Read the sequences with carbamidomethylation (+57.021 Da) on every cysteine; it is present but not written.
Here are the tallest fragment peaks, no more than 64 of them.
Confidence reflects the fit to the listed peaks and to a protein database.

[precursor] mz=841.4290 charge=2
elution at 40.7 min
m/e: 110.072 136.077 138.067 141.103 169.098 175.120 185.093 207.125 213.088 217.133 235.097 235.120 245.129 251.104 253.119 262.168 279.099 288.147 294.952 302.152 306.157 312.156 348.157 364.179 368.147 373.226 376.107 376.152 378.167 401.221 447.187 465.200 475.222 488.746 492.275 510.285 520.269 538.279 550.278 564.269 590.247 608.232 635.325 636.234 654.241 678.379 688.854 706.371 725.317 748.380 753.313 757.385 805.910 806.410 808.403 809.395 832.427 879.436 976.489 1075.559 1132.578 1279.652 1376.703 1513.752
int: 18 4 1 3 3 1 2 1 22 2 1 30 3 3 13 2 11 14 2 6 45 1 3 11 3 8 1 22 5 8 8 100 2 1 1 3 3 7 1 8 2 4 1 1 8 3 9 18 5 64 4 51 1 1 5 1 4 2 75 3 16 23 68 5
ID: APHPFGVPAPSAGAYSR
Confidence: 0.99
Precursor error: +3.7 ppm
Share of listed intensity explained: 66%
Source protein: Protein c-Fos (FOS, P01100)
Position in protein: 92-108
Protein's organism: Homo sapiens
Precursor neutral mass: 1680.843 Da
Peak assignments: {"110.072": "imm. H", "136.077": "imm. Y", "141.103": "a2+", "169.098": "b2+", "175.120": "y1+", "185.093": "internal PS", "207.125": "internal PH-CO", "235.120": "internal PH", "245.129": "y2-NH3+", "251.104": "internal YS", "288.147": "b3-H2O+", "302.152": "internal PFG", "306.157": "b3+", "401.221": "internal PFGV", "488.746": "y10++", "538.279": "y11++", "550.278": "b5+", "678.379": "a7+", "688.854": "y14++", "706.371": "b7+", "748.380": "y15-H2O++", "757.385": "y15++", "805.910": "y16++", "806.410": "y16++ iso1", "808.403": "y8+", "832.427": "p-H2O++", "879.436": "y9+", "976.489": "y10+", "1075.559": "y11+", "1132.578": "y12+", "1279.652": "y13+", "1376.703": "y14+", "1513.752": "y15+"}

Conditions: Sample origin: Homo sapiens. Proteins were proteolysed with trypsin. The data were collected using HCD fragmentation.